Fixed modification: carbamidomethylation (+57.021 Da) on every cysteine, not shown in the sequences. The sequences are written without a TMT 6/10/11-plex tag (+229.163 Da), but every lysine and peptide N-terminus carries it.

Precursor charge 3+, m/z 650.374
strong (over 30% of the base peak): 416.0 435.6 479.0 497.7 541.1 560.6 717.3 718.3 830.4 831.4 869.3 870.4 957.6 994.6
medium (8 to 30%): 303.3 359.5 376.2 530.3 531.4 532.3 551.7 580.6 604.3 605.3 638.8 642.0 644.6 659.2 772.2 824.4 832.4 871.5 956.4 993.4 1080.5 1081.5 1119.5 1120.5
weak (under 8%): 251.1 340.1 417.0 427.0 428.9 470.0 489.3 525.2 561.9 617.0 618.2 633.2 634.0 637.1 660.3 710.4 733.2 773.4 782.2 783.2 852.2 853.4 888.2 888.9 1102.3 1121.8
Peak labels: 416.0: y3 +IQR, 530.3: y4 +N, 659.2: y5 +E, 772.2: y6 +I, 869.3: y7 +P, 435.6: y7++, 956.4: y8 +S, 479.0: y8++, 1119.5: y9 +Y, 560.6: y9++, 604.3: b3 +FVQ, 717.3: b4 +L, 830.4: b5 +L, 993.4: b6 +Y, 1080.5: b7 +S, 541.1: b7++, 710.4: b10++ +PIE, 824.4: b12++ +NI, 417.0: y3 13C, 660.3: y5 13C
Call: FVQLLYSPIENIQR
Probability correct: 99%
PTMs: only the fixed ones | Chemical formula: C88[13C]4H146N21[15N]O24 | Calculated mass: 1948.0985 Da | Share of listed intensity explained: 51% | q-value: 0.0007 | Peptide ends: one end was not made by the enzyme

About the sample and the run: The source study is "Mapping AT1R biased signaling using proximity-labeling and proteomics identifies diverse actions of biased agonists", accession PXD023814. The sample was prepared from Homo sapiens. Peptides were produced with trypsin as the protease. Fragmented using CID. Expect fragment mass errors of up to 0.5 m/z.